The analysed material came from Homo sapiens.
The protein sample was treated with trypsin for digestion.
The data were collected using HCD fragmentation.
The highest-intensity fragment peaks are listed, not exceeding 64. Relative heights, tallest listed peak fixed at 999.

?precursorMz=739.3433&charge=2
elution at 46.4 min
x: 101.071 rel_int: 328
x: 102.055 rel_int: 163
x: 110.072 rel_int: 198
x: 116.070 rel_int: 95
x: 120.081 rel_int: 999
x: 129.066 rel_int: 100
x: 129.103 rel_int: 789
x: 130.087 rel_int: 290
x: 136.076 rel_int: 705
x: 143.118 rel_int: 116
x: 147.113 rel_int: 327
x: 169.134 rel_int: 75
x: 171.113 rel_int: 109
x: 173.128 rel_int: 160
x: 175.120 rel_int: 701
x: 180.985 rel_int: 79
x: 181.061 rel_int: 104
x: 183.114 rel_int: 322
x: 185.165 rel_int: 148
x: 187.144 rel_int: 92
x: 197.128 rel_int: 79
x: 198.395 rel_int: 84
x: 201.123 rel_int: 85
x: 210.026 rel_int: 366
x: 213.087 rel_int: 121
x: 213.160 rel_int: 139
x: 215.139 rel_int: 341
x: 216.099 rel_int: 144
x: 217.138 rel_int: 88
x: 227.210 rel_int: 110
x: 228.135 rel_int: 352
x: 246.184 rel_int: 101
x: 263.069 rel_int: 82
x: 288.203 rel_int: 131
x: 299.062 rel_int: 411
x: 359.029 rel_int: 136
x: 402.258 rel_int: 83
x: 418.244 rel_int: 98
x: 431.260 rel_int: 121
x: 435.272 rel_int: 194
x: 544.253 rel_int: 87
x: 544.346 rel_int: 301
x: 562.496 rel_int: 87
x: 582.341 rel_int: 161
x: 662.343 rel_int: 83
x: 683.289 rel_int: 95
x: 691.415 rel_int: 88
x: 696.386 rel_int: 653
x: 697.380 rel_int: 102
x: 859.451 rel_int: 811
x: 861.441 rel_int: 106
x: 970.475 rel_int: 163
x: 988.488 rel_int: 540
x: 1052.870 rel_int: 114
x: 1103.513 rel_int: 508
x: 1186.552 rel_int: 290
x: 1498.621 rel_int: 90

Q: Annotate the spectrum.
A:
  102.055 immonium E
  120.081 immonium F
  136.076 immonium Y
  175.120 y1
  228.135 b2
  263.069 internal-M[Oxidation]D
  288.203 y2
  418.244 y3-NH3
  435.272 y3
  582.341 y4
  696.386 y5
  859.451 y6
  970.475 y7-H2O
  988.488 y7
  1103.513 y8
  1186.552 y9-CH4SO

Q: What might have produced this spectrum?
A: LNM[Oxidation]DEYNFFLR
Probability correct: 0.99

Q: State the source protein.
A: Dynein axonemal heavy chain 2 (DNAH2, Q9P225), residues 3701 to 3711.

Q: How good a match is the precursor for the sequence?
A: Since the calculated m/z is 739.3427, the error works out to +0.9 ppm.